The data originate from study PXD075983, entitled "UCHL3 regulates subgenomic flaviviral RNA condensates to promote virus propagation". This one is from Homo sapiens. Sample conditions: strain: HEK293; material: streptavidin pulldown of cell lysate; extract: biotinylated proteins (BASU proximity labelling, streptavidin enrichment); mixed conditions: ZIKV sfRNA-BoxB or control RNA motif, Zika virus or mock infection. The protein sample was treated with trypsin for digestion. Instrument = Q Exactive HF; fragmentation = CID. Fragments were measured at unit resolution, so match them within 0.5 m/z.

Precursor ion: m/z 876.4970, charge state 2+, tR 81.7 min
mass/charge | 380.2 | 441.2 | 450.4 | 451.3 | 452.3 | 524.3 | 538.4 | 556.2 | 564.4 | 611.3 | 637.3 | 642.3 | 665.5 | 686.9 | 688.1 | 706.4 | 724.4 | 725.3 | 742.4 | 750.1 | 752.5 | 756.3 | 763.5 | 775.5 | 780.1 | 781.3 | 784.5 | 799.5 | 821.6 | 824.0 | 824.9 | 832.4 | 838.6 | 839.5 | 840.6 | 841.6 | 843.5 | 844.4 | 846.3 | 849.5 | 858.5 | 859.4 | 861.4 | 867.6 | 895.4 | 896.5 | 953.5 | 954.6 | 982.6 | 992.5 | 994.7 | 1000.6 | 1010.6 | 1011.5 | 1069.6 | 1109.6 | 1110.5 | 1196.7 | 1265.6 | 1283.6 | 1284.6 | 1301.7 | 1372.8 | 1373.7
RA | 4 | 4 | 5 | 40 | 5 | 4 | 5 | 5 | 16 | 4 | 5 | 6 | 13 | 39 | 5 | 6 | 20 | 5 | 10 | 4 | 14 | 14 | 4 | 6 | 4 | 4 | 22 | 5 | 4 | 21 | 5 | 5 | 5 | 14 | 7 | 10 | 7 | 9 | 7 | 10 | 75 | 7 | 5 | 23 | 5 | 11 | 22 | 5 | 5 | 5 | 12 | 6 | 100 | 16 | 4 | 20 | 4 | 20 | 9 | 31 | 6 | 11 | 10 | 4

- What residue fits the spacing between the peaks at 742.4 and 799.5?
  The gap comes to 57.1. The residue that fits is glycine (G), residue mass 57.0.

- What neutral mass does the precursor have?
  1750.979 Da, the result of (m/z minus 1.00728) times 2.

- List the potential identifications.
  AIGGGLSSVGGGSSTIK[+304.2071]
Estimated confidence: 0.99

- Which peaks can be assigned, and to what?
  451.3 -> y1 | 564.4 -> y2 | 665.5 -> y3 | 752.5 -> y4 | 839.5 -> y5 | 896.5 -> y6 | 953.5 -> y7 | 1010.6 -> y8 | 1109.6 -> y9 | 1196.7 -> y10 | 1283.6 -> y11 | 642.3 -> y11++ | 784.5 -> y15++ | 556.2 -> b7 | 742.4 -> b9 | 799.5 -> b10 | 1000.6 -> b13 | 1301.7 -> b16 | 992.5 -> y8-H2O | 538.4 -> b7-H2O | 724.4 -> b9-H2O | 781.3 -> b10-H2O | 895.4 -> b12-H2O | 982.6 -> b13-H2O | 1069.6 -> b14-H2O | 441.2 -> a6 | 867.6 -> precursor-H2O++ | 725.3 -> b9-H2O isotope | 840.6 -> y5 isotope | 954.6 -> y7 isotope | 1011.5 -> y8 isotope | 1110.5 -> y9 isotope | 1284.6 -> y11 isotope